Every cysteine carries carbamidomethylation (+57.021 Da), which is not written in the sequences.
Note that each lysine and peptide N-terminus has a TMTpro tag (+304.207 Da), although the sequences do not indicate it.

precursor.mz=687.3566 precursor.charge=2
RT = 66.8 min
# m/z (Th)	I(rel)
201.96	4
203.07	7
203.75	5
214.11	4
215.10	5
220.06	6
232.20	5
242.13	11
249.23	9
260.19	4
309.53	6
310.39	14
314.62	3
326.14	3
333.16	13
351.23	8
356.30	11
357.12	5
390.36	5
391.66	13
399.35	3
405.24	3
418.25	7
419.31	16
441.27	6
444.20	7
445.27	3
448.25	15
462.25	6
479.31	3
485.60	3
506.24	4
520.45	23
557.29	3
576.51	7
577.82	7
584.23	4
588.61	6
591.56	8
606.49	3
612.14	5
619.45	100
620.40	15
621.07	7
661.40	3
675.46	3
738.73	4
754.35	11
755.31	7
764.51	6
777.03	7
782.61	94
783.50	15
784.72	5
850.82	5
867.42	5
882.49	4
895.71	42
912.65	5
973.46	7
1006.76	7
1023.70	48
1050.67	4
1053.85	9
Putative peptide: NSLYLQMNS
Posterior probability: 0.99
Runners-up: -
Mods: only the fixed ones
Theoretical neutral mass: 1372.6981 Da
Matched intensity: 55%
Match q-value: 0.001
Precursor neutral mass: 1372.699 Da
Specificity: one end was not made by the enzyme
Peak labels: y2 +NS 220.06 | y3 +M 351.23 | y4 +Q 479.31 | b1 +N 419.31 | b3 +SL 619.45 | b4 +Y 782.61 | b5 +L 895.71 | b6 +Q 1023.70 | y3-18 333.16 | y4-17 462.25 | b4-18 764.51 | a3 591.56 | b3 isotope 620.40 | b4 isotope 783.50

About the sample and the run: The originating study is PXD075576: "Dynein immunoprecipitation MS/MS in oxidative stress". The sample was taken from Homo sapiens. Digestion was done with trypsin. Which instrument and fragmentation? Orbitrap Eclipse and HCD. Fragment m/z values are accurate only to about 0.5.